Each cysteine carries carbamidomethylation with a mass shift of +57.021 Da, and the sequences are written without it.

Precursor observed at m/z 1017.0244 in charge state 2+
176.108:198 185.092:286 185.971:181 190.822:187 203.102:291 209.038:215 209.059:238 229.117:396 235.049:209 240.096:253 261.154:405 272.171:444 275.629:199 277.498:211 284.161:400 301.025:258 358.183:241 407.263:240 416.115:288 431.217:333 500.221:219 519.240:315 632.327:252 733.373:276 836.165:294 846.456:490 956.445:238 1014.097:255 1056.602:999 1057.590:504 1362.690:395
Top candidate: TTVEQIM(+15.99)SAPILTIEENK [0.90]
Molecular formula: C87H149N21O32S
Calculated mass: 2032.0398 Da
Precursor mass error: -2.7 ppm
Matched intensity: 46%
Backbone bonds with an ion: 8 of 17
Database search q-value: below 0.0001
Measured neutral mass: 2032.034 Da
Fragment annotation:
176.108 198 ?
185.092 286 b2-H2O
185.971 181 ?
190.822 187 ?
203.102 291 b2
209.038 215 ?
209.059 238 ?
229.117 396 int VE
235.049 209 ?
240.096 253 ?
261.154 405 y2
272.171 444 ?
275.629 199 ?
277.498 211 ?
284.161 400 b3-H2O
301.025 258 ?
358.183 241 ?
407.263 240 ?
416.115 288 ?
431.217 333 b4
500.221 219 ?
519.240 315 y4
632.327 252 y5
733.373 276 y6
836.165 294 ?
846.456 490 y7
956.445 238 ?
1014.097 255 ?
1056.602 999 y9
1057.590 504 ?
1362.690 395 ?

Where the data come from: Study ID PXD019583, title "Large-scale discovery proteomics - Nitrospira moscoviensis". The sample under study is from Nitrospira moscoviensis. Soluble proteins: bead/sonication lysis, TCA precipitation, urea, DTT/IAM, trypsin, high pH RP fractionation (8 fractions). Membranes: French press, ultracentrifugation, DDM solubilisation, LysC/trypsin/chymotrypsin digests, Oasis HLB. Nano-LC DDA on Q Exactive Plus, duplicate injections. Sample details: run type: fraction series; strain: M-1; genome: NZ_CP011801.1; material: cells; medium: NOB mineral salts medium with nitrite; setting: membrane bioreactor, steady state; extract: soluble protein fraction, high pH reversed-phase fractionated; fraction: high pH fraction 6. Digestion: trypsin.